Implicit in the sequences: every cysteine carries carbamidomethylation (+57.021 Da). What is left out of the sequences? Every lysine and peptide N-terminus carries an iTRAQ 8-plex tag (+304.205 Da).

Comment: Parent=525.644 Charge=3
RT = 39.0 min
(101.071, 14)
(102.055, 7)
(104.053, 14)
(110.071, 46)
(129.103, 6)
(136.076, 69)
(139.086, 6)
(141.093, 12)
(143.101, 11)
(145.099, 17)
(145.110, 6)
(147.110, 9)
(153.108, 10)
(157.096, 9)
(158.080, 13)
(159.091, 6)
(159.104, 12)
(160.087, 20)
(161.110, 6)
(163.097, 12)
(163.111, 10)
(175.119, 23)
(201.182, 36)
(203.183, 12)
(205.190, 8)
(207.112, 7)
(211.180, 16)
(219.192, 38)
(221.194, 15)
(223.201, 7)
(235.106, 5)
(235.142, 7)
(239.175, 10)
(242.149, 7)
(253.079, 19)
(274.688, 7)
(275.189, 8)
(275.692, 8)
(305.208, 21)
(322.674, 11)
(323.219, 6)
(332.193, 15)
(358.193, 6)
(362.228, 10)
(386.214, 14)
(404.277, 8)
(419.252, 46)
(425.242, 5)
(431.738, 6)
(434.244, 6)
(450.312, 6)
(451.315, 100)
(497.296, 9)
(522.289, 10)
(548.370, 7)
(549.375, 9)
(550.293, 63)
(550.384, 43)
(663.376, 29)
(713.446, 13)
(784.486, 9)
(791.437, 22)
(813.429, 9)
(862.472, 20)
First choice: NMLQAYVK
Est. probability: 99%
PTMs: only the fixed ones; Chemical formula: C57[13C]14H119N17[15N]2O18S; Monoisotopic mass: 1573.9112 Da; Explained intensity: 47%; Bonds covered: 7 of 7; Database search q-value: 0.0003; Species: Penaeus vannamei; Stretches of unproven order: none
Fragment annotation:
101.071	immonium Q
104.053	immonium M
136.076	immonium Y
207.112	int. AY-28
235.106	int. AY
242.149	int. LQ
275.692	y2^2+
305.208	tag ion
419.252	b1
451.315	y1
550.293	b2
550.384	y2
663.376	b3
713.446	y3
784.486	y4
791.437	b4
862.472	b5

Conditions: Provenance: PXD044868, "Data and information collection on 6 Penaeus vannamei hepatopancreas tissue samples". Taxon: Penaeus vannamei. The sample: material: hepatopancreas; treatment: white spot syndrome virus infection; time: 12 h post infection. The peptides result from digestion with trypsin. The peptides were measured on Q Exactive HF.